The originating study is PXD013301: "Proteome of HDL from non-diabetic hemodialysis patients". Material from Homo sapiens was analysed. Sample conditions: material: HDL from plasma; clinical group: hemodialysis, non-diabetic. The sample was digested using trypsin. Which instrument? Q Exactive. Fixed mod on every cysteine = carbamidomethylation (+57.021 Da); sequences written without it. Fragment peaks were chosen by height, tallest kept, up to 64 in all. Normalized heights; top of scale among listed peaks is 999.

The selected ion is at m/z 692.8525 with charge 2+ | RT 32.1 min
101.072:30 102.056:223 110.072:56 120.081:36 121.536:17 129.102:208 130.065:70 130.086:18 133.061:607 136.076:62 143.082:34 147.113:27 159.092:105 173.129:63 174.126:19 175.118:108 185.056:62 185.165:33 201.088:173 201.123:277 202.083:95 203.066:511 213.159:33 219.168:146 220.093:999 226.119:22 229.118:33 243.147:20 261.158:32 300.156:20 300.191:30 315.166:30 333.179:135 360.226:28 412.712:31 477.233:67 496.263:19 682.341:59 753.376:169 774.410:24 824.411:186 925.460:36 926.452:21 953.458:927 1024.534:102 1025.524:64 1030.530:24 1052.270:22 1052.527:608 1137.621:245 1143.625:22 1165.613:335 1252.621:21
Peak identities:
220.093  y2
953.458  b10
1052.527  b11
133.061  y1
203.066  y2-NH3
1165.613  b12
201.123  internal IS
1137.621  a12
102.056  immonium E
824.411  b9
201.088  internal AE
753.376  b8
333.179  y3
159.092  immonium W
1024.534  a11
202.083  y2-H2O
477.233  b10^2
173.129  internal IS-CO
682.341  b7
925.460  a10
143.082  internal AA
213.159  internal VI
185.165  internal VI-CO
229.118  internal EV
412.712  b9^2
315.166  y3-H2O
300.191  internal VIS
300.156  internal AEV
496.263  b6
Assignment: RGPGGAWAAEVISN (confidence 99%)
Mods: none | Theoretical neutral mass: 1383.6895 Da | Explained intensity: 84% | Source protein: Serum amyloid A-2 protein (SAA2, P0DJI9) | Position in protein: 65-78 | Species: Homo sapiens | Residues whose order the peaks leave open: R1-A6